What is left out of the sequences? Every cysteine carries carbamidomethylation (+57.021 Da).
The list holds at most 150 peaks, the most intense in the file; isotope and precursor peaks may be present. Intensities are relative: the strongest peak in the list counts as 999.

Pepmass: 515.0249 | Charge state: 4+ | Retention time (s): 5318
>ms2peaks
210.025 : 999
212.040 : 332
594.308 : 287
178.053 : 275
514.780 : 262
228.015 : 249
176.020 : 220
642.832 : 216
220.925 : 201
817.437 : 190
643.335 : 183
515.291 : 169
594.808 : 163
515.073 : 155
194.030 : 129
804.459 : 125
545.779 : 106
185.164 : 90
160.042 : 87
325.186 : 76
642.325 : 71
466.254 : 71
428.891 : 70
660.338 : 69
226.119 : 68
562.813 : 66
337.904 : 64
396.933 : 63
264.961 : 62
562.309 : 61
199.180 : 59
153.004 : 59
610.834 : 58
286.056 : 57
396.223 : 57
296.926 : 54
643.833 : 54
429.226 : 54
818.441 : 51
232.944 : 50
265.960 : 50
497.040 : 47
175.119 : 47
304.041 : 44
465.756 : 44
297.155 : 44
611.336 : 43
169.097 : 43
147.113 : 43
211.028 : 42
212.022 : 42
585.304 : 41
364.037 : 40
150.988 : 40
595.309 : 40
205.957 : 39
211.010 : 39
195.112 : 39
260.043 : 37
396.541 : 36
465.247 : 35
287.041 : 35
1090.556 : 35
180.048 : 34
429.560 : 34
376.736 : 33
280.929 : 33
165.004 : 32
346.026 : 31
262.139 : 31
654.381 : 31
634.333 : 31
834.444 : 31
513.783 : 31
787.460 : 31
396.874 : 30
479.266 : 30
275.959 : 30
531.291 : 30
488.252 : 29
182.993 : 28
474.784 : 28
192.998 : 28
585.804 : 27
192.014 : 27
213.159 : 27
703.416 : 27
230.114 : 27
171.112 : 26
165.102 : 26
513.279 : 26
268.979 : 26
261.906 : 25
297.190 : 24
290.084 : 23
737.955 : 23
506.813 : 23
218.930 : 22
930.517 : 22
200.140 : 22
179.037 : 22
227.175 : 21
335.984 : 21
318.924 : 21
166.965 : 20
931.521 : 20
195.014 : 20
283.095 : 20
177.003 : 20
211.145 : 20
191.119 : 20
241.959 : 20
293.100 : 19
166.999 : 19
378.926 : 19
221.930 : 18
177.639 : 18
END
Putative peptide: APQVYTIPPPKEQM[+15.9949]AKDK (prob. 70%)
Ion assignments: 147.11 is y1, 169.10 is b2, 262.14 is y2, 297.16 is b3, 396.22 is b4, 396.54 is y10+++, 396.87 is y10+++ isotope, 428.89 is y11+++, 429.23 is y11+++ isotope, 429.56 is y11+++ 2nd isotope, 488.25 is y8-H2O++, 513.78 is y9-CH4SO++, 545.78 is y9++, 562.31 is y10-CH4SO++, 562.81 is y10-CH4SO++ isotope, 585.30 is y10-H2O++, 585.80 is y10-H2O++ isotope, 594.31 is y10++, 594.81 is y10++ isotope, 595.31 is y10++ 2nd isotope, 610.83 is y11-CH4SO++, 611.34 is y11-CH4SO++ isotope, 642.33 is b6-H2O, 642.83 is y11++, 643.34 is y11++ isotope, 643.83 is y11++ 2nd isotope, 660.34 is b6, 1090.56 is y9

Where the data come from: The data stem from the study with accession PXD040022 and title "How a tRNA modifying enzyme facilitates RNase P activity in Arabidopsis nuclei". Sample species: Nicotiana benthamiana. Transient expression in N. benthamiana leaves; anti-HA and/or anti-FLAG immunoprecipitation; eluted proteins trypsin digested; nanoLC-ESI-MS/MS on Q Exactive Plus. Recorded for this sample: material: leaves; extract: immunoprecipitation. The proteins had been digested by trypsin.